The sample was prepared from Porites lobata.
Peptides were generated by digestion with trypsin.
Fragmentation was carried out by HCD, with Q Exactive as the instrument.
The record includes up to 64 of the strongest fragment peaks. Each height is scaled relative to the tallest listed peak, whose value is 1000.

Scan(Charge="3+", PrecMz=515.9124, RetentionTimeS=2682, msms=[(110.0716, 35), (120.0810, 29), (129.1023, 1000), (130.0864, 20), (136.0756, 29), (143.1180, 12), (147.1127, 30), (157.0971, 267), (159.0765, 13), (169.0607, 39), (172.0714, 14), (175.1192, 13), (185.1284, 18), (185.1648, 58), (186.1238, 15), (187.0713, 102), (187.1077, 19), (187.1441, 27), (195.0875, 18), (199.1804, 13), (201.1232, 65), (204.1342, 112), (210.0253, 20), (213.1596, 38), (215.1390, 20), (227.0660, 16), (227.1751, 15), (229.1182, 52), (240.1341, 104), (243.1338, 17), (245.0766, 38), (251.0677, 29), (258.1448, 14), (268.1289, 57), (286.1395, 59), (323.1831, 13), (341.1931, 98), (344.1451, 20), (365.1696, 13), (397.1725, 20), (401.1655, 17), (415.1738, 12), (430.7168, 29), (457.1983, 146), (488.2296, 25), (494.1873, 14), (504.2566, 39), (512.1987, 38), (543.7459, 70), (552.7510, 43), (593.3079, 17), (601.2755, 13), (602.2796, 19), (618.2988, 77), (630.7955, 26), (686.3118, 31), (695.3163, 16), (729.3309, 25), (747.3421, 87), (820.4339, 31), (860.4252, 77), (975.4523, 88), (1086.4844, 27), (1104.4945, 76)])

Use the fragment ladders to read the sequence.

The precursor at m/z 515.9124, charge 3+, has a neutral mass of 1544.715 Da.

y series from the C-terminal end, starting value H2O + H+ (19.018):
y1 147.1127: +128.0949 = K
y2 204.1342: +57.0215 = G
y3 341.1931: +137.0589 = H
y4 504.2566: +163.0635 = Y
y5 618.2988: +114.0422 = N
y6 747.3421: +129.0433 = E
y7 860.4252: +113.0831 = L/I
y8 975.4523: +115.0271 = D
y9 1104.4945: +129.0422 = E
MH+ exceeds the last y ion by 441.23, corresponding to a gap (residues unknown)

b ions: N-terminus first, starting mass one proton (1.007):
b? 157.0971: +156.0898 = tentatively R, or G + V, order unknown
b? 286.1395: +129.0424 = E

Between the cleavages of b 286.1395 and y 1104.4945, by the precursor mass: 156.10 = tentatively R, or G + V, order unknown

These steps get as far as [gap 156.0898]E[gap 156.10]EDLENYHGK, leaving the gaps open. L = Leu or Ile.

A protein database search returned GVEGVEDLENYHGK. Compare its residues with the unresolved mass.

Gap 156.0898 -> GV (156.090)
Gap 156.10 -> GV (156.090)
Its calculated mass is 1544.711 Da, and the precursor gives 1544.715.

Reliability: 99%
Matched peaks: 110.0716 is immonium H | 129.1023 is a2 | 130.0864 is y1-NH3 | 136.0756 is immonium Y | 147.1127 is y1 | 157.0971 is b2 | 159.0765 is EG-CO internal | 169.0607 is EG-H2O internal | 186.1238 is y2-H2O | 187.0713 is EG internal | 187.1077 is y2-NH3 | 195.0875 is HG internal | 201.1232 is VE-CO internal | 204.1342 is y2 | 215.1390 is LE-CO internal | 227.0660 is ED-H2O internal | 229.1182 is VE internal | 243.1338 is LE internal | 245.0766 is ED internal | 258.1448 is a3 | 268.1289 is b3-H2O | 286.1395 is b3 | 323.1831 is y3-H2O | 341.1931 is y3 | 344.1451 is VED internal | 365.1696 is y6-H2O++ | 401.1655 is GVED internal | 415.1738 is NYH internal | 430.7168 is y7++ | 488.2296 is y8++ | 504.2566 is y4 | 543.7459 is y9-H2O++ | 552.7510 is y9++ | 601.2755 is y5-NH3 | 602.2796 is y10++ | 618.2988 is y5 | 630.7955 is y11++ | 695.3163 is y12++ | 729.3309 is y6-H2O | 747.3421 is y6 | 860.4252 is y7 | 975.4523 is y8 | 1086.4844 is y9-H2O | 1104.4945 is y9